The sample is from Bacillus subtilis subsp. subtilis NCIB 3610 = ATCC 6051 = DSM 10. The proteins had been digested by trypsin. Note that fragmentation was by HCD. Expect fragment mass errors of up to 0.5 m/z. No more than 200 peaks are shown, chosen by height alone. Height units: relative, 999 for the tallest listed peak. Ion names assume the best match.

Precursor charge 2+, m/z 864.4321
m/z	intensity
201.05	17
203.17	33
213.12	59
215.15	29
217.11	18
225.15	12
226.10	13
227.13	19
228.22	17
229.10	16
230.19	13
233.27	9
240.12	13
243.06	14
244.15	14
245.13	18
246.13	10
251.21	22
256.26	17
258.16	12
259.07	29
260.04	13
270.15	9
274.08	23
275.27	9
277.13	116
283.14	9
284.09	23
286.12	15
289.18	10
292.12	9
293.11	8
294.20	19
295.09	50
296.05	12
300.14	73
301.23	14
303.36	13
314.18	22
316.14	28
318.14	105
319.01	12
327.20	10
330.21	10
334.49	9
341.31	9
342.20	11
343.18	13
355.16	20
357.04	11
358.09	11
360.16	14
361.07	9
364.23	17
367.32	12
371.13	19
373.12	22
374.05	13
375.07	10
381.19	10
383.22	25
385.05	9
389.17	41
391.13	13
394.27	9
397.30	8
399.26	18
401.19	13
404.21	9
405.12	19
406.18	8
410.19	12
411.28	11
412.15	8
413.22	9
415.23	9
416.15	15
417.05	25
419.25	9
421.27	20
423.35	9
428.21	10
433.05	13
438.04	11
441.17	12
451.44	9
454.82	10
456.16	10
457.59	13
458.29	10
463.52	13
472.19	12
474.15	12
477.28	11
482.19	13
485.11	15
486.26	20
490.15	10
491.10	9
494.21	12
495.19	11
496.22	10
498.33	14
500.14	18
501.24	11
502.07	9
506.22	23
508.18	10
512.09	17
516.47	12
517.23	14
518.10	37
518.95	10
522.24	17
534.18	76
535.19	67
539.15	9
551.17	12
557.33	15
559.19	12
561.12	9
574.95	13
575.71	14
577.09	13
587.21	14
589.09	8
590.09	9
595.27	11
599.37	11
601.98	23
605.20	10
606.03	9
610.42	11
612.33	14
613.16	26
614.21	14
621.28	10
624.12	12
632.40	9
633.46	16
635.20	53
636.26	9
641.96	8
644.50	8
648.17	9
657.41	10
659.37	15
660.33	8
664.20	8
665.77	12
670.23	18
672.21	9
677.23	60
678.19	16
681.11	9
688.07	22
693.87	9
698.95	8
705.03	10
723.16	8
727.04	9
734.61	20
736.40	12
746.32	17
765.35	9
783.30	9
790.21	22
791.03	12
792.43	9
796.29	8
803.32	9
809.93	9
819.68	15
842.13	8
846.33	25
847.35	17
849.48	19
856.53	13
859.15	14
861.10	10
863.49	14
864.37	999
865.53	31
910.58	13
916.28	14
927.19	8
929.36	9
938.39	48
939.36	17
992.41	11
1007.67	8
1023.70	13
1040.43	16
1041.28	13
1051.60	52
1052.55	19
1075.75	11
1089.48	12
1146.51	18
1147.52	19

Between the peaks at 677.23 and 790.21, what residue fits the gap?
The spacing of 112.98 matches leucine or isoleucine (L/I), whose residue mass is 113.08.

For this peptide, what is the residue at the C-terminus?
Methionine, written M.

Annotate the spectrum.
y2 = 295.09 | y3 = 394.27 | y6 = 677.23 | y7 = 790.21 | y9 = 1040.43 | b2 = 203.17 | b3 = 318.14 | b4 = 417.05 | b5 = 518.10 | b9 = 938.39 | b10 = 1051.60 | b3-H2O = 300.14 | b4-H2O = 399.26 | b5-H2O = 500.14 | b6-H2O = 557.33 | b7-H2O = 670.23 | b8-H2O = 783.30 | a4 = 389.17 | b5 isotope = 518.95 | y6 isotope = 678.19 | y7 isotope = 791.03 | b9 isotope = 939.36 | y9 isotope = 1041.28 | b10 isotope = 1052.55

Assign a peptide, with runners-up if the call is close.
#1 TTDVTGIIHLPEGVEM[+15.9949], firm, 99%

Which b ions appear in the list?
b2, b3, b4, b5, b9 and b10.

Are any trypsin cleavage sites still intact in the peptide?
There are none.

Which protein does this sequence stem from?
Elongation factor Tu (tuf, P33166), residues 337 to 352.

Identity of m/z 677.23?
m/z 677.23 is identified as y6, representing the last 6 residues (PEGVEM), charge 1+.